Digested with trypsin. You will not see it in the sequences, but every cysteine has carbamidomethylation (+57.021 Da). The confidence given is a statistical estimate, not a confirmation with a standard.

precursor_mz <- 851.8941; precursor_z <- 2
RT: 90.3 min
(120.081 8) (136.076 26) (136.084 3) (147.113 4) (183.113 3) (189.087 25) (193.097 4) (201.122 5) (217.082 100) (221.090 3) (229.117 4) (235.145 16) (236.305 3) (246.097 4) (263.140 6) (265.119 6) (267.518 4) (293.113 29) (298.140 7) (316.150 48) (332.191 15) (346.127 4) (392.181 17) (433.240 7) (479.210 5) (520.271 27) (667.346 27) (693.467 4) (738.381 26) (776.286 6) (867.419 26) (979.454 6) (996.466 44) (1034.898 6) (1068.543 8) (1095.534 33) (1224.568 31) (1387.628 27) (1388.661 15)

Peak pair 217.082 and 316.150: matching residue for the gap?
Observed 99.068, residue mass 99.068, matched to valine (V).

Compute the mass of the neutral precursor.
That works out to 1701.774 Da: (m/z − 1.00728) × 2.

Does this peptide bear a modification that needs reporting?
None.

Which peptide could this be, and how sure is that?
SEVYEVEEAFSTGQK, very high, 99%

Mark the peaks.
{"b2": 217.082, "b3": 316.150, "y9": 996.466, "y10": 1095.534, "y11": 1224.568, "int. YE": 293.113, "y12": 1387.628, "y6": 667.346, "y5": 520.271, "y8": 867.419, "y7": 738.381, "imm Y": 136.076, "a2": 189.087, "int. EVY": 392.181, "int. VY-CO": 235.145, "y3": 332.191, "imm F": 120.081, "b3-H2O": 298.140, "y4": 433.240, "int. VY": 263.140, "y9-NH3": 979.454, "int. YE-CO": 265.119, "b4": 479.210, "int. EV-CO": 201.122, "int. EV": 229.117, "y1": 147.113}

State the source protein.
Adenylosuccinate lyase (purB, P56468, Helicobacter pylori), residues 246 to 260.

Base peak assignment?
The peak at m/z 217.082 is b2: the first 2 residues (SE), charge 1+.

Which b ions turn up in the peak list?
b2, b3 and b4.

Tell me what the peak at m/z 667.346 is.
That's y6 at m/z 667.346, in other words the last 6 residues (FSTGQK), charge 1+.